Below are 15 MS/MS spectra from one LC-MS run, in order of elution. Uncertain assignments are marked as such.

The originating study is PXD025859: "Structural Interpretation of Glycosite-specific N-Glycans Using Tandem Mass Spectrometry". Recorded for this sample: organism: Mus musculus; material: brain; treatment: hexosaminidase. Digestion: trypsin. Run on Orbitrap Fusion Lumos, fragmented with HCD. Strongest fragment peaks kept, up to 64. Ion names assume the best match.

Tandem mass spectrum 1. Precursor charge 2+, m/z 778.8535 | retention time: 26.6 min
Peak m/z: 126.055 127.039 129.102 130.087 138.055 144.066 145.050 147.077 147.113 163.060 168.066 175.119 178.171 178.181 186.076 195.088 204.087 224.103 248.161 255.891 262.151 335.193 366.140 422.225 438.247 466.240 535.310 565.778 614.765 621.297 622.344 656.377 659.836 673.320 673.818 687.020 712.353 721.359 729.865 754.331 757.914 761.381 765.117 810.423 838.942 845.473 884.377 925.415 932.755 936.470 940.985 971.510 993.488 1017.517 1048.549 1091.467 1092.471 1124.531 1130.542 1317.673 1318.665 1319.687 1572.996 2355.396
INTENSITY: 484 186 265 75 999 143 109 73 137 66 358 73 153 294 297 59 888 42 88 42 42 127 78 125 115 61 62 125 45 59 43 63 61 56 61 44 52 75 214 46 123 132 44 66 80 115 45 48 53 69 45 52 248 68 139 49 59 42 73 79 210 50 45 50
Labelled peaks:
147.113	y1 +K
248.161	y2 +T
335.193	y3 +S
422.225	y4 +S
535.310	y5 +L
622.344	y6 +S
810.423	y8 +ST
1091.467	y11 +GGS[Phospho]
614.765	y12++ +H
466.240	b4
129.102	y1-H2O
130.087	y1-NH3
936.470	y10-H3PO4
993.488	y11-H3PO4
1130.542	y12-H3PO4
565.778	y12-H3PO4++
673.320	y14-H3PO4++
1124.531	b12-H3PO4
438.247	a4
729.865	precursor-H3PO4++
673.818	y14-H3PO4++ iso1
1092.471	y11 iso1
ID: ISQHGGS[Phospho]STSLSSTK, very likely / ISQHGGSS[Phospho]TSLSSTK, long shot
Localization is not certain.
PTMs: phosphorylation on S7 | Mass error: +2.9 ppm | Backbone bonds with an ion: 9 of 14 | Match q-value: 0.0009 | Observed mass: 1555.692 Da

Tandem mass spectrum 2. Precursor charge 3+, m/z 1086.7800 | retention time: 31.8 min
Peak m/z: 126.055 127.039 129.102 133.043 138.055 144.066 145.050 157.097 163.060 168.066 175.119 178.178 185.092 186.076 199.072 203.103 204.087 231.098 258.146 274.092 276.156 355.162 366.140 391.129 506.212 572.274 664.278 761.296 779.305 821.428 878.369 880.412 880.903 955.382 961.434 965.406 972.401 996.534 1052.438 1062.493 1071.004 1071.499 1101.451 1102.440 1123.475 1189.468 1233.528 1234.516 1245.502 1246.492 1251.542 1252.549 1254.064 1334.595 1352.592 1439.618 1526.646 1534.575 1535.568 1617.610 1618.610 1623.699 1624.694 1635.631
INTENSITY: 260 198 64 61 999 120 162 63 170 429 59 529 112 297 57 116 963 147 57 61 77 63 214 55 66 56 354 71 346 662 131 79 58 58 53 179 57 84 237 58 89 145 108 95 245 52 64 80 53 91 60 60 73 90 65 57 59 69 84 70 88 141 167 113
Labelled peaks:
276.156	y2 +EK
664.278	y6
779.305	y7 +N[Deamidated]
878.369	y8 +V
965.406	y9 +S
1052.438	y10 +S
1123.475	y11 +A
1251.542	y12 +Q
1352.592	y13 +T
1439.618	y14 +S
1526.646	y15 +S
1623.699	y16 +P
231.098	b2 +TE
506.212	b5 +TSS
972.401	b9
1101.451	b10 +E
1245.502	b12 +SG
1534.575	b14 +C[Carbamidomethyl]E
1635.631	b15 +T
129.102	y1-H2O
258.146	y2-H2O
761.296	y7-H2O
1233.528	y12-H2O
1234.516	y12-NH3
955.382	b9-NH3
1617.610	b15-H2O
1618.610	b15-NH3
203.103	a2
391.129	C[Carbamidomethyl]ET internal
133.043	imm(C(cam))
1252.549	y12 iso1
1535.568	b14 iso1
1624.694	y16 iso1
ID: TETSSNHSQESGC[Carbamidomethyl]ETPSSTQASSVN[Deamidated]GTDDEK, near certain
PTMs: carbamidomethylation on C13 and deamidation on N25 | Mass error: +4.9 ppm | Backbone bonds with an ion: 18 of 30 | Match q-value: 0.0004 | Observed mass: 3257.318 Da

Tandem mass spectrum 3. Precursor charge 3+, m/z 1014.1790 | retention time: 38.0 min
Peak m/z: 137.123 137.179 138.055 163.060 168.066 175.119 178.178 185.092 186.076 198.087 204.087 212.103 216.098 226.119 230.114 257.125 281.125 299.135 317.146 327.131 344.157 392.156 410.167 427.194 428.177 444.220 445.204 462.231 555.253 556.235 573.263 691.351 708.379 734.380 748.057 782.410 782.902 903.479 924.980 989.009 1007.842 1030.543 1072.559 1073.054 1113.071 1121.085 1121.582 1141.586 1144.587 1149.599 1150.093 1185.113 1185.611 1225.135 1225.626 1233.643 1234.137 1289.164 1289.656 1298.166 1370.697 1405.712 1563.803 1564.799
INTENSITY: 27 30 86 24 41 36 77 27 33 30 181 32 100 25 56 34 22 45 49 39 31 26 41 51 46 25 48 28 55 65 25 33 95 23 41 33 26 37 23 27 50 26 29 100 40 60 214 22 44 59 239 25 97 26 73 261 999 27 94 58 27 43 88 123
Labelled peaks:
175.119	y1 +R
708.379	y7
1030.543	y10 +PPQ
1144.587	y12 +GG
1370.697	y14 +PQ[Deamidated]
734.380	y15++ +P
1564.799	y16 +P
782.902	y16++
924.980	y18++ +QR
989.009	y19++ +Q
1073.054	y21++ +PA
1121.582	y22++ +P
1150.093	y23++ +G
1185.611	y24++ +A
1234.137	y25++ +P
1298.166	y26++ +Q
1405.712	y28++ +SQ
230.114	b2 +QT
317.146	b3 +S
445.204	b4 +Q
573.263	b5 +Q
691.351	y7-NH3
1113.071	y22-NH3++
1141.586	y23-NH3++
1225.626	y25-NH3++
1289.656	y26-NH3++
212.103	b2-H2O
299.135	b3-H2O
427.194	b4-H2O
428.177	b4-NH3
555.253	b5-H2O
556.235	b5-NH3
1007.842	precursor-H2O+++
198.087	SQ-H2O internal
216.098	SQ internal
226.119	QP internal
257.125	QQ internal
344.157	SQQ internal
ID: QTSQQPAGPPAQQRPPPQ[Deamidated]GGPPQPGPGPQR at M+1, very likely
PTMs: deamidation on Q18 | Backbone bonds with an ion: 17 of 29 | Observed mass: 3039.515 Da (M+1 peak)

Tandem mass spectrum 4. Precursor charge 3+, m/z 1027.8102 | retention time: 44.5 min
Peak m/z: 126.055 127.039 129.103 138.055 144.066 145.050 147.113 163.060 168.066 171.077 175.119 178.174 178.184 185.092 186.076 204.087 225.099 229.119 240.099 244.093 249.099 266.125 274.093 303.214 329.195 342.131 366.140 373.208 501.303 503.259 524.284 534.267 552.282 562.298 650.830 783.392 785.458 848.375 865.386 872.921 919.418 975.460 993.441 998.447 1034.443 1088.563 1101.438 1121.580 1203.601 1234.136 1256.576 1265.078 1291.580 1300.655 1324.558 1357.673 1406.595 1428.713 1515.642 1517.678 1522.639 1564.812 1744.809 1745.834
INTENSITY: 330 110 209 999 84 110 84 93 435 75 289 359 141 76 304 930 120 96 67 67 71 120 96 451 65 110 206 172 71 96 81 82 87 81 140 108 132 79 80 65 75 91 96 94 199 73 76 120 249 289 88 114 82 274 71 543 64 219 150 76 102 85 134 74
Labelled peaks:
175.119	y1 +R
303.214	y2 +K
562.298	y5 +GSD
1203.601	y11
1300.655	y12 +P
650.830	y12++
1357.673	y13 +G
1428.713	y14 +A
783.392	y15++ +H
1265.078	y24++
229.119	b2 +LD
552.282	b5 +VSH
1515.642	b14
975.460	y19-H2O++
1256.576	y24-NH3++
534.267	b5-H2O
524.284	a5
266.125	HAG internal
ID: LDVSHSDTEESVTDHAGPPSSELQGSDKR at M+1, very likely
PTMs: none | Backbone bonds with an ion: 10 of 28 | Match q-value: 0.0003 | Observed mass: 3080.409 Da (M+1 peak)

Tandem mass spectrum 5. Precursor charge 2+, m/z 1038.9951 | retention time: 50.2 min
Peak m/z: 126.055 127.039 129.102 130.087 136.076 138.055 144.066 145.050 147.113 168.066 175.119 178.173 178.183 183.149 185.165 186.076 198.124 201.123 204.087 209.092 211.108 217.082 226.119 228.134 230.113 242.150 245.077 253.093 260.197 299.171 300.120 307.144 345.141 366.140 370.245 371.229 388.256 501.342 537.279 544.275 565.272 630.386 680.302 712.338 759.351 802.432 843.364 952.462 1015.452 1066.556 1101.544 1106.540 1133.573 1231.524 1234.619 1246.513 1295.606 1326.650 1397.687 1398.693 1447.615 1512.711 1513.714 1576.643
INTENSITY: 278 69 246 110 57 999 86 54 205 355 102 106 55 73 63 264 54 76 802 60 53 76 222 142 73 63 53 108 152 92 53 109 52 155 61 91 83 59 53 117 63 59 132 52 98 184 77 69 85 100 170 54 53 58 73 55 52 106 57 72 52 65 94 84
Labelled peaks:
147.113	y1 +K
260.197	y2 +L
388.256	y3 +Q
501.342	y4 +L
630.386	y5 +E
1133.573	y10
1234.619	y11 +T
1397.687	y12 +Y
1512.711	y13 +D
228.134	b2 +VQ
299.171	b3 +A
565.272	b5 +Q[Deamidated]H
680.302	b6 +D
843.364	b7 +Y
1015.452	b9 +TA
1231.524	b11 +TD
1447.615	b13 +TD
1576.643	b14 +E
129.102	y1-H2O
130.087	y1-NH3
370.245	y3-H2O
371.229	y3-NH3
211.108	b2-NH3
537.279	a5
136.076	imm(Y)
1398.693	y12 iso1
1513.714	y13 iso1
ID: VQAQ[Deamidated]HDYTATDTDELQLK, near certain
PTMs: deamidation on Q4 | Mass error: +5.2 ppm | Backbone bonds with an ion: 13 of 17 | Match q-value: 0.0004 | Observed mass: 2075.976 Da

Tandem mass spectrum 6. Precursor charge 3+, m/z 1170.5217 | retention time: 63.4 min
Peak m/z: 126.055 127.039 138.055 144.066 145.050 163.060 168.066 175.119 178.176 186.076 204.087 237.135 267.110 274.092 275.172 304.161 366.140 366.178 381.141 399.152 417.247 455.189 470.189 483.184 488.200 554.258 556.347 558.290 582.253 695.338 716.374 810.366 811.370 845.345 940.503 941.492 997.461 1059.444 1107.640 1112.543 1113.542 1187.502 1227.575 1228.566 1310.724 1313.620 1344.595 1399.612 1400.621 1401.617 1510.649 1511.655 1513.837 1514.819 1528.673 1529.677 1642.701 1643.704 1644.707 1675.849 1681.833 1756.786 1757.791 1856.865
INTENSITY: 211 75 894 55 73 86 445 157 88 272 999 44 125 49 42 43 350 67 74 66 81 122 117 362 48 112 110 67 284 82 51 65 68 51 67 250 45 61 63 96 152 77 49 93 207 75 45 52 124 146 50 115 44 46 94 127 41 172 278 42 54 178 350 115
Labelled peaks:
558.290	y5
845.345	b7
1059.444	b9 +VD
1187.502	b10 +Q
1112.543	y11-H3PO4
811.370	y15-H2O++
582.253	b5-NH3
1113.542	y11-H3PO4 iso1
ID: REESPMDVDQPSPSAQDTQSIVISDGT[Phospho]PQGEK at M+1, long shot / REESPMDVDQPSPSAQDTQSIVIS[Phospho]DGTPQGEK at M+1, long shot / REESPMDVDQPS[Phospho]PSAQDTQSIVISDGTPQGEK at M+1, long shot
Localization is not certain.
Observed mass: 3508.543 Da (M+1 peak)

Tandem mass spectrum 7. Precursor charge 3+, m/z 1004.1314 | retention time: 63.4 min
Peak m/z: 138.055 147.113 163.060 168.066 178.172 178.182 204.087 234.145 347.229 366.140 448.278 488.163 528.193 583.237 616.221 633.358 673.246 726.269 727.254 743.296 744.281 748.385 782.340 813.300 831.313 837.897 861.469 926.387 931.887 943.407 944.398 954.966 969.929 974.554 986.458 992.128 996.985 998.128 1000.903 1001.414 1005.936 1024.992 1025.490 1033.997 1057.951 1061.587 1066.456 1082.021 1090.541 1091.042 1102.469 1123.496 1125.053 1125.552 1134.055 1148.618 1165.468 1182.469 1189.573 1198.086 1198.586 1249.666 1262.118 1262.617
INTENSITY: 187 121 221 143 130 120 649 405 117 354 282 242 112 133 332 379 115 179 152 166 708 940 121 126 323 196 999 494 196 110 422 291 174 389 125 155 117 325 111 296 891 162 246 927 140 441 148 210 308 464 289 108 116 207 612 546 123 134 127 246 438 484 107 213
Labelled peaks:
147.113	y1 +K
234.145	y2 +S
347.229	y3 +L
448.278	y4 +T
633.358	y6 +GQ
748.385	y7 +D
861.469	y8 +I
974.554	y9 +L
1061.587	y10 +S
1148.618	y11 +S
1249.666	y12 +T
954.966	y18++
1033.997	y20++ +GT
1090.541	y21++ +L
1134.055	y22++ +S
1198.086	y24++ +GA
1262.118	y25++ +Q
488.163	b4
616.221	b5 +Q
673.246	b6 +G
744.281	b7 +A
831.313	b8 +S
944.398	b9 +L
1001.414	b10 +G
1102.469	b11 +T
1024.992	y20-H2O++
1025.490	y20-NH3++
1082.021	y21-NH3++
1125.053	y22-H2O++
1125.552	y22-NH3++
1189.573	y24-NH3++
726.269	b7-H2O
727.254	b7-NH3
813.300	b8-H2O
926.387	b9-H2O
998.128	precursor-H2O+++
1091.042	y21++ iso1
1198.586	y24++ iso1
1262.617	y25++ iso1
ID: DDQ[Deamidated]QQGASLGTSQDNSQTSSLIDGQTLSK, toss-up / DDQQ[Deamidated]QGASLGTSQDNSQTSSLIDGQTLSK, toss-up
Localization is not certain.
Observed mass: 3009.372 Da

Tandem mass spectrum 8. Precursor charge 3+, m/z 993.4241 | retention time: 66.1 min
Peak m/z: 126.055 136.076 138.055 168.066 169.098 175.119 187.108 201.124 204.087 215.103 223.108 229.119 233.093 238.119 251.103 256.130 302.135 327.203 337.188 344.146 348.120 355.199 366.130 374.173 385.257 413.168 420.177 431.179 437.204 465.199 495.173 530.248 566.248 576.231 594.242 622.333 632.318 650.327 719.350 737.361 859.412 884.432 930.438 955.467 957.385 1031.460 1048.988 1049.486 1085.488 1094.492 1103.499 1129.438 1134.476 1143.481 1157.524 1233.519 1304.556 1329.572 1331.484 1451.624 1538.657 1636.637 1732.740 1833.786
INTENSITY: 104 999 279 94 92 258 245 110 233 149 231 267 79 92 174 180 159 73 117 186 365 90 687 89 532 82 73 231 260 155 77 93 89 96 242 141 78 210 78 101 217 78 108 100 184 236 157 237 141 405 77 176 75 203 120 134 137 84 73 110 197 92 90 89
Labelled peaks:
175.119	y1 +R
385.257	y3 +PL
632.318	y5 +C[Carbamidomethyl]S
957.385	y8 +S[Phospho]GT
1129.438	y10 +GD
1636.637	y15
1143.481	y22++
251.103	b2 +YS
366.130	b3 +D
465.199	b4 +V
594.242	b5 +E
859.412	y8-H3PO4
1031.460	y10-H3PO4
1233.519	y12-H3PO4
1304.556	y13-H3PO4
1451.624	y14-H3PO4
1538.657	y15-H3PO4
1732.740	y17-H3PO4
1833.786	y18-H3PO4
1094.492	y22-H3PO4++
1134.476	y22-H2O++
233.093	b2-H2O
348.120	b3-H2O
576.231	b5-H2O
223.108	a2
437.204	a4
566.248	a5
169.098	PA internal
187.108	SV internal
201.124	VT internal
215.103	DV internal
229.119	VE internal
238.119	PAS-H2O internal
256.130	PAS internal
302.135	SDV internal
344.146	DVE internal
355.199	VPAS internal
431.179	SDVE internal
136.076	imm(Y)
ID: YSDVEVPASVTGHSFASDGDS[Phospho]GTC[Carbamidomethyl]SPLR, toss-up / YSDVEVPASVTGHSFASDGDSGT[Phospho]C[Carbamidomethyl]SPLR, toss-up / YSDVEVPASVTGHSFASDGDSGTC[Carbamidomethyl]S[Phospho]PLR, long shot
Localization is not certain.
Observed mass: 2977.250 Da

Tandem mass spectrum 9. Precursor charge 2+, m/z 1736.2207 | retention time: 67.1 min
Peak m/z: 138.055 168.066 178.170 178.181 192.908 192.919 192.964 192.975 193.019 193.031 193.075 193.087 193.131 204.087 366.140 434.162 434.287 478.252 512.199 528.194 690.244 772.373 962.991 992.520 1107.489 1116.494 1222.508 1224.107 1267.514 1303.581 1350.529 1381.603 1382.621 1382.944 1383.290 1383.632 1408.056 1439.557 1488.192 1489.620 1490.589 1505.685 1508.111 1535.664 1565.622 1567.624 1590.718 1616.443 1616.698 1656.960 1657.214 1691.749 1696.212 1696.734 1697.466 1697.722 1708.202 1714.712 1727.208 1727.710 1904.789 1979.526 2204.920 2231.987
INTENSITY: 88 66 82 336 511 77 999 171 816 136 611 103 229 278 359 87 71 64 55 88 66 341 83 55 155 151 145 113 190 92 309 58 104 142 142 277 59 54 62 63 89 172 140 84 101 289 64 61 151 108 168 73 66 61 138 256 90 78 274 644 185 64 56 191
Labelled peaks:
478.252	y4
1267.514	y10
1439.557	y12 +GD
1904.789	y17
1350.529	y24++
1408.056	y25++ +N[Deamidated]
1508.111	y27++ +IS
1565.622	y28++ +D
772.373	b7
1107.489	b10 +GYD
1222.508	b11 +D
1567.624	b14 +TED
2204.920	b21
1727.208	precursor-H2O++
1727.710	precursor-NH3++
ID: LLDDISN[Deamidated]GYDDTEDGGHTLGDC[Carbamidomethyl]SYSYETTEK, very likely
PTMs: deamidation on N7 and carbamidomethylation on C22 | Mass error: +4.7 ppm | Backbone bonds with an ion: 10 of 30 | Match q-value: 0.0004 | Observed mass: 3470.427 Da

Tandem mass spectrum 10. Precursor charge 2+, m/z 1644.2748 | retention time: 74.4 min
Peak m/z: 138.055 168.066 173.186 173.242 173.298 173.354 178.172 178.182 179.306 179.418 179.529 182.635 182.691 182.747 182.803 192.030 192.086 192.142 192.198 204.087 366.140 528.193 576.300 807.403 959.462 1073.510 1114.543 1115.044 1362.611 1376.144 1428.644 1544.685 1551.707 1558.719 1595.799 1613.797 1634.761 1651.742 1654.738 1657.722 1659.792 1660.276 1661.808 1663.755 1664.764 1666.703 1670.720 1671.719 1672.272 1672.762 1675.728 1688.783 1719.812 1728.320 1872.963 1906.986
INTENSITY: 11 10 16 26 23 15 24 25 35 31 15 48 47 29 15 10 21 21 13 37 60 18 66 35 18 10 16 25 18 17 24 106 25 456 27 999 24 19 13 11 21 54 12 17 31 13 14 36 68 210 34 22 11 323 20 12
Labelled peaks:
576.300	y6
1664.764	y17-H2O
1634.761	precursor-NH3++
ID: FPTSTYDLSGPEGPGPFEASQSAESAVPASSSK at M+2, toss-up
Observed mass: 3286.535 Da (M+2 peak)

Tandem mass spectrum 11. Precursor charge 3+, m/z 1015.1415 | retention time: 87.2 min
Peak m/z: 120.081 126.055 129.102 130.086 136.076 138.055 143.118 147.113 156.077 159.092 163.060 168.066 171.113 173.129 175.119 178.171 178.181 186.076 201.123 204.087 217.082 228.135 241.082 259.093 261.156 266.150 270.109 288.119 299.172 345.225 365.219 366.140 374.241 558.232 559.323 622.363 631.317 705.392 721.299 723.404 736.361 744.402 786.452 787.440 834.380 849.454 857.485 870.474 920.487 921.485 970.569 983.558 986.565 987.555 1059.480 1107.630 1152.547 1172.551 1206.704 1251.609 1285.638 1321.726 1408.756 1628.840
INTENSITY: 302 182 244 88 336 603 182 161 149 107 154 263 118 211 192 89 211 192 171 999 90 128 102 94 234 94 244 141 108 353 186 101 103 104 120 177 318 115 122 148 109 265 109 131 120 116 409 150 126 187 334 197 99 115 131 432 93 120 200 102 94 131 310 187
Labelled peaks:
156.077	y1 +H
558.232	y4 +C[Carbamidomethyl]LE
721.299	y5 +Y
834.380	y6 +L
1152.547	b11
1251.609	b12 +V
136.076	imm(Y)
159.092	imm(W)
ID: EC[Carbamidomethyl]ISIHVGQAGVQIGNAC[Carbamidomethyl]WELYC[Carbamidomethyl]LEH, toss-up
Observed mass: 3042.403 Da

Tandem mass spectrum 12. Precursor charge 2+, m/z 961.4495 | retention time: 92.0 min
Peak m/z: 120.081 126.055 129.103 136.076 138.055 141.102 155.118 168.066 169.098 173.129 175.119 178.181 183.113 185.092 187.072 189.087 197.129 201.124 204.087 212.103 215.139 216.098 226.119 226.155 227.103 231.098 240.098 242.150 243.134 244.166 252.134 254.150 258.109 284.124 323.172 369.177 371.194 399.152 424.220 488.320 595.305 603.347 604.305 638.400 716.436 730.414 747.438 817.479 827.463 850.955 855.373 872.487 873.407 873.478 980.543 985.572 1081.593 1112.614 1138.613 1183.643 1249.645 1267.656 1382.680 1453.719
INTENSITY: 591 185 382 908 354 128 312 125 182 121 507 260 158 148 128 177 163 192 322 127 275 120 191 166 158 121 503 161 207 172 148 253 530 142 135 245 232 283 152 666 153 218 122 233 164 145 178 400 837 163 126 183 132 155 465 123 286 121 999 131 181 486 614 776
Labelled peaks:
175.119	y1 +R
488.320	y4 +SIL
603.347	y5 +D
716.436	y6 +L
817.479	y7 +T
980.543	y8 +Y
1081.593	y9 +T
1138.613	y10 +G
1267.656	y11 +E
1382.680	y12 +D
1453.719	y13 +A
189.087	b2 +TS
1249.645	y11-H2O
258.109	b3-H3PO4
371.194	b4-H3PO4
173.129	SI-CO internal
183.113	SI-H2O internal
187.072	AD internal
197.129	TL-H2O internal
201.124	SI internal
215.139	TL internal
136.076	imm(Y)
ID: TSS[Phospho]IADEGTYTLDSILR, near certain
PTMs: phosphorylation on S3 | Mass error: +6.6 ppm | Backbone bonds with an ion: 12 of 16 | Observed mass: 1920.884 Da

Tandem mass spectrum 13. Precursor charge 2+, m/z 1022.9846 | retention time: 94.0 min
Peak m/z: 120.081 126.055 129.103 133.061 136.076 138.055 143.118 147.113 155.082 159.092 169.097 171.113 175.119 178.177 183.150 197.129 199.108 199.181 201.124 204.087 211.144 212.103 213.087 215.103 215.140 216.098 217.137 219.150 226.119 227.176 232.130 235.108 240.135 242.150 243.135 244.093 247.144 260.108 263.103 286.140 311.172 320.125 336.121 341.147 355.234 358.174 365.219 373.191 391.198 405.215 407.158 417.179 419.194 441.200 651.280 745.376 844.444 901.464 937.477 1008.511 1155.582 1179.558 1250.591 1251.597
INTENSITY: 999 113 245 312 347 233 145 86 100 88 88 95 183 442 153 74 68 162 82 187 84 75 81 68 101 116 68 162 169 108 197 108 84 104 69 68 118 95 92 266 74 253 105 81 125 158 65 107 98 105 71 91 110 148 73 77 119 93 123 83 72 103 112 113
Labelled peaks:
133.061	y1 +N
232.130	y2 +V
227.176	b2 +IL
355.234	b3 +Q
745.376	b7
844.444	b8 +V
901.464	b9 +G
1179.558	b11 +YD
1250.591	b12 +A
215.103	y2-NH3
199.181	a2
286.140	EVG internal
320.125	GDF internal
336.121	GYD internal
373.191	AMLG internal
407.158	GYDA internal
417.179	MLGD internal
419.194	GDFV internal
120.081	imm(F)
136.076	imm(Y)
1251.597	b12 iso1
ID: ILQSSSEVGYDAMLGDFVN, near certain
PTMs: none | Mass error: +4.3 ppm | Backbone bonds with an ion: 9 of 18 | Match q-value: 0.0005 | Observed mass: 2043.955 Da | Cleavage: one end was not made by the enzyme

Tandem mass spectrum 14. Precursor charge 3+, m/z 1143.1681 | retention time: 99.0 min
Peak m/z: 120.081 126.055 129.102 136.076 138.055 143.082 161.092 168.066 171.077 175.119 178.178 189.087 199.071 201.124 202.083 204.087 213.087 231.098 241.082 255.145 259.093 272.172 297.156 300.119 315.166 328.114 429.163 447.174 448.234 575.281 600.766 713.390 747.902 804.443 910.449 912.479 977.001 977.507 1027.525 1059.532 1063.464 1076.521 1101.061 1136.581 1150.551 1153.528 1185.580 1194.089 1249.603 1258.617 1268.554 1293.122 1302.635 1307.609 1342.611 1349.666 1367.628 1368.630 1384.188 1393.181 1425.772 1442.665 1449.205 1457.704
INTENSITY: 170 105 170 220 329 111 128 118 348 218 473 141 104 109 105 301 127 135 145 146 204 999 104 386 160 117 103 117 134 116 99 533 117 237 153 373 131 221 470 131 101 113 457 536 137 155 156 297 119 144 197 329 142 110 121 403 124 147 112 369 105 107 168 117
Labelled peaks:
175.119	y1 +R
272.172	y2 +P
575.281	y5 +SSE
1059.532	y9
1425.772	y12 +PIR
713.390	y12++
1076.521	y18++
1185.580	y20++ +AF
1307.609	y22++ +ED
189.087	b2 +ST
447.174	b4 +EE
255.145	y2-NH3
912.479	y8-H2O
747.902	y13-H3PO4++
804.443	y14-H3PO4++
977.001	y17-H3PO4++
1027.525	y18-H3PO4++
1101.061	y19-H3PO4++
1136.581	y20-H3PO4++
1194.089	y21-H3PO4++
1258.617	y22-H3PO4++
1342.611	y23-NH3++
171.077	b2-H2O
300.119	b3-H2O
429.163	b4-H2O
161.092	a2
201.124	LS internal
213.087	TE-H2O internal
231.098	TE internal
241.082	EE-H2O internal
259.093	EE internal
120.081	imm(F)
977.507	y17-H3PO4++ iso1
ID: STEES[Phospho]LSEDAFTESELS[Phospho]PIREELLSSEPR, toss-up / STEESLS[Phospho]EDAFTESELS[Phospho]PIREELLSSEPR, toss-up
Localization is not certain.
Observed mass: 3426.482 Da

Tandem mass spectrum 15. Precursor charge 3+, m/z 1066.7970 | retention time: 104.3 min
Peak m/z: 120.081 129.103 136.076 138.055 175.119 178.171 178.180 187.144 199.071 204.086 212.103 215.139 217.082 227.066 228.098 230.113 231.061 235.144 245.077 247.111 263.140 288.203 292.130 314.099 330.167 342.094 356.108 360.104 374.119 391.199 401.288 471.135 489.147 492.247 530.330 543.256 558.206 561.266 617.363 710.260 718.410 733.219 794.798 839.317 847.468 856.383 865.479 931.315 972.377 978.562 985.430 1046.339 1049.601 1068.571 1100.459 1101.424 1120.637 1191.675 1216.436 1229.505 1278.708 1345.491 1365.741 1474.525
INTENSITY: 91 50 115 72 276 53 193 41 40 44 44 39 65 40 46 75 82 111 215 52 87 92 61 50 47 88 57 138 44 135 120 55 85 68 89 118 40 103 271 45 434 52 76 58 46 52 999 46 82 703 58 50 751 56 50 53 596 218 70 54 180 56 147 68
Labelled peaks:
175.119	y1 +R
288.203	y2 +L
401.288	y3 +L
530.330	y4 +E
617.363	y5 +S
718.410	y6 +T
865.479	y7 +F
978.562	y8 +L
1049.601	y9 +A
1120.637	y10 +A
1191.675	y11 +A
1278.708	y12 +S
1365.741	y13 +S
263.140	b2 +VY
391.199	b3 +Q
492.247	b4 +T
972.377	b8
1101.424	b9 +E
1216.436	b10 +D
1345.491	b11 +E
1474.525	b12 +E
847.468	y7-H2O
561.266	b5-H3PO4
235.144	a2
199.071	TD-H2O internal
212.103	QT-H2O internal
217.082	TD internal
227.066	DE-H2O internal
230.113	QT internal
231.061	DD internal
245.077	DE internal
292.130	YQ internal
330.167	SEL internal
342.094	DED-H2O internal
356.108	EDE-H2O internal
360.104	DED internal
374.119	EDE internal
489.147	DEDE internal
558.206	PTDED internal
120.081	imm(F)
136.076	imm(Y)
ID: VYQTS[Phospho]PTDEDEEDDESSAAALFTSELLR, very likely / VYQTSPT[Phospho]DEDEEDDESSAAALFTSELLR, long shot
Localization is not certain.
PTMs: phosphorylation on S5 | Mass error: +7.6 ppm | Backbone bonds with an ion: 21 of 27 | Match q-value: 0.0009 | Observed mass: 3197.369 Da